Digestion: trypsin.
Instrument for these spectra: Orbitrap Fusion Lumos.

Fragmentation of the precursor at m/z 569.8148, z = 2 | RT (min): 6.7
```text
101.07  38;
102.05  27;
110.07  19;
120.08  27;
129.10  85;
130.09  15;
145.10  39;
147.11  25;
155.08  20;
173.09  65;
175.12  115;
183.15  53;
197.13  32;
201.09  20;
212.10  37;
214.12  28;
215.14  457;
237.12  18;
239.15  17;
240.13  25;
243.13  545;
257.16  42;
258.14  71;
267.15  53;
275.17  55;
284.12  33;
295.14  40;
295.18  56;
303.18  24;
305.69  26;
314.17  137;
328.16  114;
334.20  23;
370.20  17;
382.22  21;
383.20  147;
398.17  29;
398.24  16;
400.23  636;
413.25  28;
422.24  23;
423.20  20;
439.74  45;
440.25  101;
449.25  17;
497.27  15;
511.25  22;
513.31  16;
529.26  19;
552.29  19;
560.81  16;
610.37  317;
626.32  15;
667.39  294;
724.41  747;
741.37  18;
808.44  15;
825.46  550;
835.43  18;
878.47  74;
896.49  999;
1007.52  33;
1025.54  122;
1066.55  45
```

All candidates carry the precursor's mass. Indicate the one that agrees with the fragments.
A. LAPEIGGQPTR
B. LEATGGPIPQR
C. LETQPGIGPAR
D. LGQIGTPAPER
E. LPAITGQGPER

Choice B, LEATGGPIPQR.

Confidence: confident
What each peak is: y1 = 175.12, y2 = 303.18, y3 = 400.23, y4 = 513.31, y5 = 610.37, y5²⁺ = 305.69, y6 = 667.39, y6²⁺ = 334.20, y7 = 724.41, y8 = 825.46, y9 = 896.49, y10 = 1025.54, b2 = 243.13, b3 = 314.17, b6 = 529.26, b7 = 626.32, y3-H2O = 382.22, y3-NH3 = 383.20, y8-NH3 = 808.44, y9-H2O = 878.47, y9-H2O²⁺ = 439.74, y10-H2O = 1007.52, b6-H2O = 511.25, a2 = 215.14, prec-H2O²⁺ = 560.81, internal-AT-CO = 145.10, internal-GP = 155.08, internal-AT = 173.09, internal-EA = 201.09, internal-GGP = 212.10, Imm-Q = 101.07, Imm-E = 102.05